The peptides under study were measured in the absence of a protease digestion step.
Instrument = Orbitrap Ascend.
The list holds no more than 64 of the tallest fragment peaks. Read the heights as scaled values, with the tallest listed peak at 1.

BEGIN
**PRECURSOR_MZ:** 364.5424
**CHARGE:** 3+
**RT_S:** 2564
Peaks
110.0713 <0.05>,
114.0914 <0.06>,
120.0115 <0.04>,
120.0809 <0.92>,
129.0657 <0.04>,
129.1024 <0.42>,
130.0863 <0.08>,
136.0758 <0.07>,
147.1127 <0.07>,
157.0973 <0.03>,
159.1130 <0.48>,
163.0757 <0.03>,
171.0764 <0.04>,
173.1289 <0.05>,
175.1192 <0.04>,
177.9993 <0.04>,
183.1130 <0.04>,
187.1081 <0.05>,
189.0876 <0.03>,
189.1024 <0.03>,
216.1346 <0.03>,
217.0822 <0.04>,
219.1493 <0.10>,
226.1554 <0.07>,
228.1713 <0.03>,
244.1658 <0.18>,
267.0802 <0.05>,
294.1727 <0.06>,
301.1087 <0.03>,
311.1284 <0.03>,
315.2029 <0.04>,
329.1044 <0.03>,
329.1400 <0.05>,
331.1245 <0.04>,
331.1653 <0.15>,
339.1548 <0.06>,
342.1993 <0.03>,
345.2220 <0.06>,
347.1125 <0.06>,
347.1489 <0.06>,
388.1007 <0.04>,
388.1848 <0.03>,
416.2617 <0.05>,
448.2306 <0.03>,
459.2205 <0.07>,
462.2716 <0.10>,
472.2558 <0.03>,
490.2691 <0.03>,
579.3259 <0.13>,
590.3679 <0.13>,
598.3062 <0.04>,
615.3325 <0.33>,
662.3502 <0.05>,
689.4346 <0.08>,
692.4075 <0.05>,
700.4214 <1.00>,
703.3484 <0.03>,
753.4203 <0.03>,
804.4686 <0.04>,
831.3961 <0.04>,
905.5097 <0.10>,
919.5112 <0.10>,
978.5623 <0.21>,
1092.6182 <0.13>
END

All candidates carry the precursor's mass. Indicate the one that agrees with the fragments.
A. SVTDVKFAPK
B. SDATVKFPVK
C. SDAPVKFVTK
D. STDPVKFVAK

Answer: A

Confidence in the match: 99%
Labelled peaks:
F immonium: 120.0809
y1-H2O: 129.1024
y1-NH3: 130.0863
y1: 147.1127
a2: 159.1130
b2: 187.1081
y2-H2O: 226.1554
y2: 244.1658
y3: 315.2029
y6^2+: 345.2220
y4: 462.2716
internal-DVKF: 490.2691
y5: 590.3679
y6: 689.4346
y7: 804.4686
y8: 905.5097